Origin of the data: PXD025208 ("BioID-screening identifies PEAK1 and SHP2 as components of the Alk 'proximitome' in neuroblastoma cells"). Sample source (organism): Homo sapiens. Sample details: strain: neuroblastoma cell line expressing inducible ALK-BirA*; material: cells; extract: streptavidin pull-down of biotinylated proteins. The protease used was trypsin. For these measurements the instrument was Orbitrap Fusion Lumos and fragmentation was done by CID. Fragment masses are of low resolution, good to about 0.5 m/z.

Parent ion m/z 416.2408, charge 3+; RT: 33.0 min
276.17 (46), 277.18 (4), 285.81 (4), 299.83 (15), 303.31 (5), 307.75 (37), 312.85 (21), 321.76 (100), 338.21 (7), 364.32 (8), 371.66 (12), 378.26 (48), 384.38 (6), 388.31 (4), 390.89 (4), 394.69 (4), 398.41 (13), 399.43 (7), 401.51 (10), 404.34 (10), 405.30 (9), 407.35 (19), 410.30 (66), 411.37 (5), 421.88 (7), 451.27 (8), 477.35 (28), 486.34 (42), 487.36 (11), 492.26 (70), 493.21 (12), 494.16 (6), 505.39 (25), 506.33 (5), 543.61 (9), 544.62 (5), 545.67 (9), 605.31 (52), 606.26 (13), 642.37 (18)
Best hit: [TMTpro]-VTHLSETR
Assignment confidence: 99%
Alternative assignments: none
Formula: C47[13C]7H92N14[15N]2O17 | Mass error: +0.3 ppm | Intensity explained: 71% | Protein: Phosphatidylinositide phosphatase SAC2 (INPP5F, Q9Y2H2) | Position in protein: 971-978 | Stretches of unproven order: T7-R8
Interpreted peaks:
| m/z | ion |
|---|---|
| 276.17 | y2 |
| 303.31 | y5^2+ |
| 321.76 | b3^2+ |
| 371.66 | y6^2+ |
| 378.26 | b4^2+ |
| 404.34 | b1 |
| 410.30 | precursor-18^3+ |
| 421.88 | b5^2+ |
| 477.35 | a2 or b6-18^2+ |
| 486.34 | b6^2+ |
| 492.26 | y4 |
| 493.21 | y4 M+1 |
| 505.39 | b2 |
| 506.33 | b2 M+1 |
| 605.31 | y5 |
| 606.26 | y5 M+1 |
| 642.37 | b3 |